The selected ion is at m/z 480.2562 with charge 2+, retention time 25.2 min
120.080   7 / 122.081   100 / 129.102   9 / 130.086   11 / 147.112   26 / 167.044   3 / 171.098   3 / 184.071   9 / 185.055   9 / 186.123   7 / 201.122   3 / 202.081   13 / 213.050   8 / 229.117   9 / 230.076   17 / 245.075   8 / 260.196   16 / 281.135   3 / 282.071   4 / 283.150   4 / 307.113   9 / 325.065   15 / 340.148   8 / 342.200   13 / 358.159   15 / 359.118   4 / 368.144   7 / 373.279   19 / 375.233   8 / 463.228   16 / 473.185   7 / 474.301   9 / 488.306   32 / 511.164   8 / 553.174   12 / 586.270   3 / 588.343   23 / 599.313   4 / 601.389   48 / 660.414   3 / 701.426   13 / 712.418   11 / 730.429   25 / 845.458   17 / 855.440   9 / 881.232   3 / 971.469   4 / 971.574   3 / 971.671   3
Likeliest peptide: NDELDLIK
Assignment confidence: 99%
Other possibilities: none close
Modified residues: none; Matched intensity: 48%; Bonds covered: 7 of 7; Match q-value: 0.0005; Protein match: Dynein heavy chain (SS50377_12114, V6LU11); Protein positions: 782-789
Ions assigned: 129.102: y1-H2O, 130.086: y1-NH3, 147.112: y1, 202.081: a2, 213.050: b2-NH3, 230.076: b2, 260.196: y2, 340.148: internal DEL-H2O, 342.200: internal LDL, 358.159: internal DEL, 359.118: b3, 373.279: y3, 473.185: internal DELD, 488.306: y4, 601.389: y5, 712.418: y6-H2O, 730.429: y6, 845.458: y7

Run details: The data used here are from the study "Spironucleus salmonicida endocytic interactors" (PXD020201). Source organism: Spironucleus salmonicida. The proteins were cleaved with trypsin. Spectrometer: Orbitrap Fusion Lumos.